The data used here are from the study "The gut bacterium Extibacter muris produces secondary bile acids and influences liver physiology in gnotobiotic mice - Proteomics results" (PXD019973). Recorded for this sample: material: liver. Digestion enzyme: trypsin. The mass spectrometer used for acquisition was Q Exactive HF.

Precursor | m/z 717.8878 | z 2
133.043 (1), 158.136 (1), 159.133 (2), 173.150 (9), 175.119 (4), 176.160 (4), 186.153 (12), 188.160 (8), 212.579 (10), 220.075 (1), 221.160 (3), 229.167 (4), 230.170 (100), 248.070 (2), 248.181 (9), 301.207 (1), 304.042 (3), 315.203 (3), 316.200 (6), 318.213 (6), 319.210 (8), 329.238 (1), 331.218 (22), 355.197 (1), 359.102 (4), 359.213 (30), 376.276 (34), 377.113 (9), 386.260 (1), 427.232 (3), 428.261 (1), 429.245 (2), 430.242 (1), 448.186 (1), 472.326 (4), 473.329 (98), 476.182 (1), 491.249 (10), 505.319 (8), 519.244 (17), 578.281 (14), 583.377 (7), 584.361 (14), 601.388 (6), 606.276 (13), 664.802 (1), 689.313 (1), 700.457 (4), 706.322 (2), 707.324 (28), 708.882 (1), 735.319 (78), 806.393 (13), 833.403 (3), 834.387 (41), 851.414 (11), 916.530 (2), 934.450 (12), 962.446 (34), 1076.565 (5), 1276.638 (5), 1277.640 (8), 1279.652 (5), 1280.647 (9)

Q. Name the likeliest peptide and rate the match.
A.
1. (tmt)-EC(cam)SEVQPK(tmt) | confident, 99%

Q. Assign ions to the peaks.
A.
230.170	cleaved tag
473.329	y2+
735.319	b4+
834.387	b5+
376.276	y1+
962.446	b6+
359.213	b1+
707.324	a4+
331.218	a1+
519.244	b2+
578.281	a3+
584.361	y3-NH3+
806.393	a5+
606.276	b3+
934.450	a6+
491.249	a2+
377.113	int C(cam)SE
583.377	y3-H2O+
601.388	y3+
1076.565	y7+
359.102	int C(cam)SE-H2O
700.457	y4+
248.070	int C(cam)S
916.530	y6+
708.882	precursor-H2O++
133.043	immonium C(cam)
476.182	int C(cam)SEV
220.075	int C(cam)S-CO

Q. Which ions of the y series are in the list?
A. y1, y2, y3, y4, y6 and y7.